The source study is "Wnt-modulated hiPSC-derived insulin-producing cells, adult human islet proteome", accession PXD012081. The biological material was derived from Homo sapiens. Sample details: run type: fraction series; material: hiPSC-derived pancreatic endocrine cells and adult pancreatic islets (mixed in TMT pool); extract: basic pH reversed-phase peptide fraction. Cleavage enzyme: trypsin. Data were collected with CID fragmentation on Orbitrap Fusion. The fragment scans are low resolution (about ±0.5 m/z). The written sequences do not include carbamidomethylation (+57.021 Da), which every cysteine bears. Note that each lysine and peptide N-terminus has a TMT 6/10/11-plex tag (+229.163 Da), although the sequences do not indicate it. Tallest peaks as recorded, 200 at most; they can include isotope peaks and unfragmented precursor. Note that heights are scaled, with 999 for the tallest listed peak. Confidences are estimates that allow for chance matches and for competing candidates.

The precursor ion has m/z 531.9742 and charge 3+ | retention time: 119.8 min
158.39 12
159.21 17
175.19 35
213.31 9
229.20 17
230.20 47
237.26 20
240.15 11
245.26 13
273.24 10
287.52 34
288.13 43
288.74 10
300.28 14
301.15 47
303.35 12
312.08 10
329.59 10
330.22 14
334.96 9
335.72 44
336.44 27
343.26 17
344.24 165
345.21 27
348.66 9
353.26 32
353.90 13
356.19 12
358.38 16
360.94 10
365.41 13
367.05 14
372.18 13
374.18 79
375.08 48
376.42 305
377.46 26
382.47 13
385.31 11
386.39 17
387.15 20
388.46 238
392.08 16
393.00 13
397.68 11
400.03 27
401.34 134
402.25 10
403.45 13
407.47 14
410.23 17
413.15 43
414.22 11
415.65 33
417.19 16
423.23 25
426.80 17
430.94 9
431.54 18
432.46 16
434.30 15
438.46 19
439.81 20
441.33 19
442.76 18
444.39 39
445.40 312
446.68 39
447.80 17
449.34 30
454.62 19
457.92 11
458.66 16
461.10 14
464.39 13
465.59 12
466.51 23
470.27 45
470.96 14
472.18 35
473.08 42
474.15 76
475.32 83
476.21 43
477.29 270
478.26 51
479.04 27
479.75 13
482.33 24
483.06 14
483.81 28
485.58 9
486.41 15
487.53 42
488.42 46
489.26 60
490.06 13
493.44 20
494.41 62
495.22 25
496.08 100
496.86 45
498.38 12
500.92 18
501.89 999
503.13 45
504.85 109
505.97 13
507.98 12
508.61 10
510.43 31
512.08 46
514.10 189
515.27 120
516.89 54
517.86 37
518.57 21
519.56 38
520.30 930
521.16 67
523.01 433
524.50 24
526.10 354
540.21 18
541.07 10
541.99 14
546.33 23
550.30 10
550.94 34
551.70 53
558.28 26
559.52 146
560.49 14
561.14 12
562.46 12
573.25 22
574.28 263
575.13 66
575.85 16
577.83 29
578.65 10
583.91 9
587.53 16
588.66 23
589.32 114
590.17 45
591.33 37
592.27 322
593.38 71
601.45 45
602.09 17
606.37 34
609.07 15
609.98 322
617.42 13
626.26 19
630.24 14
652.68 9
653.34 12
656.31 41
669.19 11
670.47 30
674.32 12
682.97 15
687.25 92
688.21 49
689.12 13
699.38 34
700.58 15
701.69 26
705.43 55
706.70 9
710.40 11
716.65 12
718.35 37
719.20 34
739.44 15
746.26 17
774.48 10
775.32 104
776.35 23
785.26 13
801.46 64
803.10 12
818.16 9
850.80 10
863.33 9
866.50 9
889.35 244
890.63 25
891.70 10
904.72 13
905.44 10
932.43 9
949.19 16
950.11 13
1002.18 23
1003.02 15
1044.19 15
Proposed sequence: VM(+15.99)IWNLDTK, very strong
Bonds covered: 6 of 8
Protein: Coronin-2A (CORO2A, Q92828)
Order not fixed by the main ion series: V1-I3
Peak labels: b6²⁺ (501.89); precursor-H2O³⁺ (526.10); y3 (592.27); b8²⁺ (609.98); b5²⁺ (445.40); y2 (477.29); y3-H2O (574.28); b5 (889.35); b4²⁺ (388.46); y4-H2O²⁺ (344.24); b7²⁺ or y7²⁺ (559.52); y5-H2O²⁺ (401.34); b3 (589.32); b4 (775.32); y3+i (593.38); y3-H2O+i (575.13); y4 (705.43); y2+i (478.26); a1 (301.15); b3+i (590.17); y4²⁺ (353.26); b4+i (776.35)